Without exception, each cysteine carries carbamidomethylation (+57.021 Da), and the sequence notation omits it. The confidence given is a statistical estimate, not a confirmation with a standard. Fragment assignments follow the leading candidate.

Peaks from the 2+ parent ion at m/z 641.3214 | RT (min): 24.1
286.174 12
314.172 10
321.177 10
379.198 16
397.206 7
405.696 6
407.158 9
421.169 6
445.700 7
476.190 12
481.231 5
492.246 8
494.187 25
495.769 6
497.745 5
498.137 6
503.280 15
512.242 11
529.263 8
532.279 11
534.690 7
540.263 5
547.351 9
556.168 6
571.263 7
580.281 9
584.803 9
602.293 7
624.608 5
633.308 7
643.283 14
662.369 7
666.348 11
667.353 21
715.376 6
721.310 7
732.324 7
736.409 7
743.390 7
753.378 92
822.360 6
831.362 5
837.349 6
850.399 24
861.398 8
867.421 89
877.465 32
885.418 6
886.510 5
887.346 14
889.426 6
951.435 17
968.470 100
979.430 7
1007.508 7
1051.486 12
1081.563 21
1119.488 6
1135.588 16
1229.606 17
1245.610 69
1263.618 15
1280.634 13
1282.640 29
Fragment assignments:
m/z 503.280: y4+
m/z 666.348: y5+
m/z 753.378: y6+
m/z 867.421: y7+
m/z 968.470: y8+
m/z 1081.563: y9+
m/z 314.172: b3+
m/z 529.263: b5+
m/z 850.399: y7-NH3+
m/z 951.435: y8-NH3+
m/z 532.279: y9-H2O++
m/z 397.206: b4-H2O+
m/z 512.242: b5-NH3+
m/z 286.174: a3+
m/z 407.158: YEN internal
m/z 494.187: NSYE internal
ID: EALTNSYENIK
Confidence: confident, 99%
Modifications: none; Formula: C55H88N14O21; Matched intensity: 47%; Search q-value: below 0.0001; Protein match: 8-oxo-dGTP pyrophosphatase MutT, NUDIX family (SAMN05444388_105352, A0A1M5PFA8); Taxon: Flavobacterium johnsoniae; Observed mass: 1280.628 Da; Order taken from the database: E1-A2, E8-K11

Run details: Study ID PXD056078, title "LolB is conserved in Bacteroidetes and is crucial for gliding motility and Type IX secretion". The origin of the sample is Flavobacterium johnsoniae. Outer membrane fractions of Flavobacterium johnsoniae wild type and lolA1 or lolB1 deletion strains grown in rich CYE medium were compared by label-free proteomics. The aim was to see which outer membrane proteins and lipoproteins, especially gliding and Type IX secretion components, depend on LolA1 and LolB1. The protease here was trypsin. Spectrometer: timsTOF Pro.